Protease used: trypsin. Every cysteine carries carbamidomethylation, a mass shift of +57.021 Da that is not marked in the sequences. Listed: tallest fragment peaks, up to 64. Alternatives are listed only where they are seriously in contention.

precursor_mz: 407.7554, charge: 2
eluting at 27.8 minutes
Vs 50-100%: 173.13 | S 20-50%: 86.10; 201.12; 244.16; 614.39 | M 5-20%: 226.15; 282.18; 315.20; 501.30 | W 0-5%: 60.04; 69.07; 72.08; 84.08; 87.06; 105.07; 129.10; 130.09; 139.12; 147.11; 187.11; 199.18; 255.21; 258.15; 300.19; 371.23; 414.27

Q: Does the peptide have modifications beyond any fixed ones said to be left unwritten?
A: No, none to report.

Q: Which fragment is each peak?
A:
m/z 147.11: y1
m/z 244.16: y2
m/z 315.20: y3
m/z 414.27: y4
m/z 501.30: y5
m/z 614.39: y6
m/z 201.12: b2
m/z 129.10: y1-18
m/z 130.09: y1-17
m/z 226.15: y2-18
m/z 60.04: a1
m/z 173.13: a2
m/z 187.11: int(SV)
m/z 258.15: int(SVA)
m/z 282.18: int(ISV-18)
m/z 300.19: int(ISV)
m/z 371.23: int(ISVA)
m/z 72.08: Imm-V
m/z 84.08: Imm-K-17
m/z 86.10: Imm-L/I

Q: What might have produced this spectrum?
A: SIISVAPK
P(correct): 99%

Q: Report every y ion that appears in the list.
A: y1, y2, y3, y4, y5 and y6.

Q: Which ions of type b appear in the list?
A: b2.

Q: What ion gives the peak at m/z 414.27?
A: The peak at m/z 414.27 is the ion y4, which here means the last 4 residues (VAPK), charge 1+.

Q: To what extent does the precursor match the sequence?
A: From the calculated m/z, 407.7553, an error of +0.3 ppm follows.